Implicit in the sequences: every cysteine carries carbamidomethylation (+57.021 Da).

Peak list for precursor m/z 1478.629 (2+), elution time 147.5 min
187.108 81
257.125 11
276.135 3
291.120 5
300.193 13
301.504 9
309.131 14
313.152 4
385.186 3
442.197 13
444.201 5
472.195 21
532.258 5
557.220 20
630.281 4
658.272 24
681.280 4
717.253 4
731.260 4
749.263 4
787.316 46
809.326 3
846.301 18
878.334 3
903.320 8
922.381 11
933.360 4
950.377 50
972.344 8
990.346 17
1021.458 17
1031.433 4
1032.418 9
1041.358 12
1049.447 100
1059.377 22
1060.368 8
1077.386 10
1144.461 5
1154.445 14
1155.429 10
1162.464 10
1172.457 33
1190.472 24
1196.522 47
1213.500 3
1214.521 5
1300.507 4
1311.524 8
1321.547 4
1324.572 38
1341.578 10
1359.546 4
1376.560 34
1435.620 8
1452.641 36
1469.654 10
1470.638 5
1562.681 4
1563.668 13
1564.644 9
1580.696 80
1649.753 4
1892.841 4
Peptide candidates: {"GNHYWEYVFQQQPSQEDCEGSSLPA": "98%"}
PTMs: only the fixed ones | Calculated monoisotopic mass: 2955.2406 Da | Bond coverage: 14 of 24 | Taxon: Bos taurus | Precursor neutral mass: 2955.243 Da | Order not fixed by the main ion series: G1-H3, P13-Q15, E16-E19, G20-S22, P24-A25
Identified fragments: y2 = 187.108, internal QQ = 257.125, internal FQ = 276.135, b3-H2O = 291.120, y3 = 300.193, b3 = 309.131, internal QPS = 313.152, internal QQQ = 385.186, internal PSQE = 442.197, a4 = 444.201, b4 = 472.195, internal PSQED = 557.220, a5 = 630.281, b5 = 658.272, internal PSQEDC = 717.253, b6 = 787.316, a7 = 922.381, b7-NH3 = 933.360, b7 = 950.377, a8 = 1021.458, b8-H2O = 1031.433, b8-NH3 = 1032.418, b8 = 1049.447, b9 = 1196.522, b19(2+) = 1213.500, b10 = 1324.572, y13-NH3 = 1359.546, y13 = 1376.560, b11-NH3 = 1435.620, b11 = 1452.641, b12-H2O = 1562.681, b12-NH3 = 1563.668, b12 = 1580.696, b15 = 1892.841

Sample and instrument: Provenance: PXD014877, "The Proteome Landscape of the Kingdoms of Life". Sample conditions: organism: Gallus gallus; fraction: high-pH fraction 7. Proteins were subjected to digestion with trypsin. Measured on Q Exactive (HCD).